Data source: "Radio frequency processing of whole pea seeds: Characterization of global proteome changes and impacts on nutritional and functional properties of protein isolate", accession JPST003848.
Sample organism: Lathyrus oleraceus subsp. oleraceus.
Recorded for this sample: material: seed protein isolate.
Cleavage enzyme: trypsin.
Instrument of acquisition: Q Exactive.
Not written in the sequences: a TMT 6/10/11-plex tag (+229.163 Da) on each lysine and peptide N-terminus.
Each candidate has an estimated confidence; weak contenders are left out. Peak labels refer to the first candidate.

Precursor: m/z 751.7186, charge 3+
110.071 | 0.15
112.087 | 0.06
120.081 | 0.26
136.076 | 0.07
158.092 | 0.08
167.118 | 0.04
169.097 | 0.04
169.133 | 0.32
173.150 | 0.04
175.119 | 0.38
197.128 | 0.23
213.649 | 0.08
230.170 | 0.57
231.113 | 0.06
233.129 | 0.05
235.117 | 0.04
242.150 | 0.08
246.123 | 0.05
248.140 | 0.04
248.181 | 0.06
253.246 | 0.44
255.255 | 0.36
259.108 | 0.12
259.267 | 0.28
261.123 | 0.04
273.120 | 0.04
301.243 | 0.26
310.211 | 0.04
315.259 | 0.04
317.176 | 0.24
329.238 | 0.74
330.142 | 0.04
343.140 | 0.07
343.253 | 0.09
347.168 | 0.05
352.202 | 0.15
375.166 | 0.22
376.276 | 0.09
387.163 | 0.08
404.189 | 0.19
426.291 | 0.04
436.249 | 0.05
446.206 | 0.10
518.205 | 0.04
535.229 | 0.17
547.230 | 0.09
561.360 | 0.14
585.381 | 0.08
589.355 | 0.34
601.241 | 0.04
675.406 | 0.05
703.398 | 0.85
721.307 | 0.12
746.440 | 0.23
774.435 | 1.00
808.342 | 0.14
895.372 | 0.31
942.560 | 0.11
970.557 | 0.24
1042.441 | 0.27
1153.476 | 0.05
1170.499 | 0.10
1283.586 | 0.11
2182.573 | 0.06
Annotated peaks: 112.087 -> imm R-NH3 | 120.081 -> imm F | 136.076 -> imm Y | 158.092 -> y1-NH3 | 169.097 -> int AP | 169.133 -> int PV-CO | 175.119 -> y1 | 197.128 -> int PV | 230.170 -> whole tag | 233.129 -> int PY-CO | 242.150 -> int IQ | 261.123 -> int PY | 273.120 -> y2-NH3 | 301.243 -> a1 | 310.211 -> int PVI | 329.238 -> b1 | 330.142 -> y3-NH3 | 347.168 -> y3 | 375.166 -> int PYN | 387.163 -> y4-NH3 | 404.189 -> y4 | 426.291 -> b2 | 446.206 -> int PYNA | 518.205 -> y5-NH3 | 535.229 -> y5 | 561.360 -> a3 | 589.355 -> b3 | 675.406 -> a4 | 703.398 -> b4 | 721.307 -> y6 | 746.440 -> a5 | 774.435 -> b5 | 808.342 -> y7 | 895.372 -> y8 | 942.560 -> a7 | 970.557 -> b7 | 1042.441 -> y9 | 1153.476 -> y10-NH3 | 1170.499 -> y10 | 1283.586 -> y11
Top hit: VPYNAPVIQFSSWMGGDR (high, 99%)
Mods: only the fixed ones; Precursor error: +3.9 ppm; Intensity explained: 75%; Bond coverage: 15 of 17; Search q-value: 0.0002